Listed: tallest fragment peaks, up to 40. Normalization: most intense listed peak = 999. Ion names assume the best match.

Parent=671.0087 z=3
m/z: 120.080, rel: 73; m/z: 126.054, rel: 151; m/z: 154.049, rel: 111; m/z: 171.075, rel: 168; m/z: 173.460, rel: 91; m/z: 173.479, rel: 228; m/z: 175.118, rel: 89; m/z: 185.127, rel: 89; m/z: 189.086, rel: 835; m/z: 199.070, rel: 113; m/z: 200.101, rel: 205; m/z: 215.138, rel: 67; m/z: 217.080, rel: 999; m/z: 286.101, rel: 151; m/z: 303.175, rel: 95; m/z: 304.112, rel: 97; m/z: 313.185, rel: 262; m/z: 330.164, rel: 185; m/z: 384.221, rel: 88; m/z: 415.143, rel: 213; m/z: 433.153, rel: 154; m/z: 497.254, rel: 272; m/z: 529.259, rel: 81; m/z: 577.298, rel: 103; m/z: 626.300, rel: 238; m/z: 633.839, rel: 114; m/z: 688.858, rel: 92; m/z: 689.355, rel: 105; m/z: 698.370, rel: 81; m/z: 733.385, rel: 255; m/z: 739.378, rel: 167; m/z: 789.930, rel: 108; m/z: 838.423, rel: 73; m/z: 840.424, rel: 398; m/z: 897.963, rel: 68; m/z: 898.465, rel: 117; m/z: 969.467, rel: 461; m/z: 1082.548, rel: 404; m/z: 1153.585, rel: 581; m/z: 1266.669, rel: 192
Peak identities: 175.118 [y1], 303.175 [y2], 497.254 [y4], 626.300 [y5], 739.378 [y6], 840.424 [y7], 969.467 [y8], 1082.548 [y9], 1153.585 [y10], 577.298 [y10²⁺], 1266.669 [y11], 633.839 [y11²⁺], 733.385 [y13²⁺], 789.930 [y14²⁺], 897.963 [y16²⁺], 217.080 [b2], 304.112 [b3], 433.153 [b4], 688.858 [y12-H2O²⁺], 689.355 [y12-NH3²⁺], 199.070 [b2-H2O], 286.101 [b3-H2O], 415.143 [b4-H2O], 189.086 [a2], 185.127 [int. IA], 200.101 [int. AQ], 215.138 [int. TL], 313.185 [int. IAQ], 330.164 [int. SEI], 384.221 [int. AQIA], 898.465 [y16²⁺ iso1]
Candidates, best first:
1) SESEIAQIALETLEGHQR: 99%
Mods: none | Elemental formula: C84H139N25O32 | Precursor error: +1.2 ppm | Bond coverage: 14 of 17 | Order not shown by the fragments: S1-E2, A6-Q7, G15-H16

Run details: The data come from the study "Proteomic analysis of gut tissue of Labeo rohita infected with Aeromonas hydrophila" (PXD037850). Source organism: Labeo rohita. Protease: trypsin. Run on Orbitrap Fusion, fragmented with HCD.